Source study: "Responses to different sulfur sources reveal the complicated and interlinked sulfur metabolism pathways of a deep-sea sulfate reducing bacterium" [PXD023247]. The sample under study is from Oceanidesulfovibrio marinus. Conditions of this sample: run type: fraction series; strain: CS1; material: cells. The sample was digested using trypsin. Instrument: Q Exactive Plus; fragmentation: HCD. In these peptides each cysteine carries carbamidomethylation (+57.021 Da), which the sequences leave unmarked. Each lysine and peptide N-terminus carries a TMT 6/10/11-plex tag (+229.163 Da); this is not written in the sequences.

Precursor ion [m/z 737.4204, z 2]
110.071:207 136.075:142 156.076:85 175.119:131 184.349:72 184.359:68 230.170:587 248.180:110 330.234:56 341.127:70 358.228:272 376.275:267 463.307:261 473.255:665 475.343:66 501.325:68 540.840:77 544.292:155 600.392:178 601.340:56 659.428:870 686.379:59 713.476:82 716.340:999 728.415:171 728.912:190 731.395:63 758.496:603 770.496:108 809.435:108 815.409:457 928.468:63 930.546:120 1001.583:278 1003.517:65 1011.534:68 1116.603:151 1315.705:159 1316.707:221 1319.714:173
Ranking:
1. QDAGDVPVSK: high
Modifications: only the fixed ones
Calculated monoisotopic mass: 1472.8241 Da
Explained intensity: 72%
Bonds covered: 7 of 9
Order not shown by the fragments: G4-D5, P7-V8
Labelled peaks:
230.170,cleaved tag
330.234,a1+
358.228,b1+
376.275,y1+
463.307,y2+
473.255,b2+
544.292,b3+
659.428,y4+
716.340,b5+
728.415,precursor-H2O++
728.912,precursor-NH3++
758.496,y5+
815.409,b6+
930.546,y7+
1001.583,y8+
1011.534,b8+
1116.603,y9+